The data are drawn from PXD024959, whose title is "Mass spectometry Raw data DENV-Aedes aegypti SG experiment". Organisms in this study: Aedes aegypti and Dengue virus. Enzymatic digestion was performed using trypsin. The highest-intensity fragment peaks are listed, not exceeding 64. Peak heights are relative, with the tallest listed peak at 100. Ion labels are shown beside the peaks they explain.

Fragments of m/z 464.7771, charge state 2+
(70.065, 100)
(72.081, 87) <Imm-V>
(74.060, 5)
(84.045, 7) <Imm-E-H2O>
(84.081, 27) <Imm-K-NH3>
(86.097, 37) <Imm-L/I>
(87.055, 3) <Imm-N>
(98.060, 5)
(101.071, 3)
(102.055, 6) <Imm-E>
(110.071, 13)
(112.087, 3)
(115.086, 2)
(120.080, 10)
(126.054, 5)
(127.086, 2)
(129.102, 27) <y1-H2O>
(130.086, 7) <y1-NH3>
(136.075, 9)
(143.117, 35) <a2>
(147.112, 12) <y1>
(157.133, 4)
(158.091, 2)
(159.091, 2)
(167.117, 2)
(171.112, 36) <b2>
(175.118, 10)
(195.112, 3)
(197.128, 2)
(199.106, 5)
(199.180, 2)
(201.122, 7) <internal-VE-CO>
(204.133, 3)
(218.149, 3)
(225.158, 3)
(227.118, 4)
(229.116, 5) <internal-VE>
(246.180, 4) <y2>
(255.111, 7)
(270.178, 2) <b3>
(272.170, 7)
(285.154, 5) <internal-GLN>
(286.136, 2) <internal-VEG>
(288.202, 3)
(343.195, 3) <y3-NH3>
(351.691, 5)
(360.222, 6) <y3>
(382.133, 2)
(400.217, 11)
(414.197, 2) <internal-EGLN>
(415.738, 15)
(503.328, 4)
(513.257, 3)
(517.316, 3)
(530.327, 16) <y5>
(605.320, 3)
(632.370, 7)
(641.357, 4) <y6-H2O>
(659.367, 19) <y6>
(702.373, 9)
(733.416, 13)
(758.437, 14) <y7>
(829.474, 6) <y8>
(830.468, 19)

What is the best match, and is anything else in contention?
VAVEGLNVK
Assignment confidence: 99%
Close rivals: n/a

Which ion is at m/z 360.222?
The ion at m/z 360.222 is y3, corresponding to the last 3 residues (NVK), charge 1+.

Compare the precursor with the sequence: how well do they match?
The expected m/z is 464.7767, making the error +0.8 ppm.

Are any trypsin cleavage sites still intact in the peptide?
None present.

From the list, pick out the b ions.
b2 and b3.